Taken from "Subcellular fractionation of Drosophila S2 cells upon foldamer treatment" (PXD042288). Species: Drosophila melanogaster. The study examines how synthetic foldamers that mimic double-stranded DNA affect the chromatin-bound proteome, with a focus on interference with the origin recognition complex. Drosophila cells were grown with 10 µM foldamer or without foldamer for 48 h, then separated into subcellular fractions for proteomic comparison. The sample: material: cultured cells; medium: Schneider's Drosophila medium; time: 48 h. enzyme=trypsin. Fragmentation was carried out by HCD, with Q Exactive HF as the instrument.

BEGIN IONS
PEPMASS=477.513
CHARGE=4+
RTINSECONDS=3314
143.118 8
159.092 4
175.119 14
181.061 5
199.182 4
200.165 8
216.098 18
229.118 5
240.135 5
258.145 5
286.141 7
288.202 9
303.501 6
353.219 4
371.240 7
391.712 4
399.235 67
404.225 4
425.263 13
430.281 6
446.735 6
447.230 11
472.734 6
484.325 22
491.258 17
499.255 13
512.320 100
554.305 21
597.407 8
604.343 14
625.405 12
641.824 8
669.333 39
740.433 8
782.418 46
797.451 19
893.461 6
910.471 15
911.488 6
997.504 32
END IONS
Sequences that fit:
1. RLEIIDGLSQLDEHIR 99%
Modifications: none
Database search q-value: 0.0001
Labelled peaks:
- y1, 175.119
- y2, 288.202
- y3, 425.263
- y4, 554.305
- y5, 669.333
- y6, 782.418
- y6++, 391.712
- y7, 910.471
- y8, 997.504
- y8++, 499.255
- y11++, 641.824
- b3, 399.235
- b4, 512.320
- b5, 625.405
- b6, 740.433
- b7, 797.451
- y7-H2O++, 446.735
- y7-NH3++, 447.230
- a3, 371.240
- a4, 484.325
- a5, 597.407
- int(SQ), 216.098
- int(ID), 229.118
- int(GLS-H2O), 240.135
- int(GLS), 258.145
- int(IDG), 286.141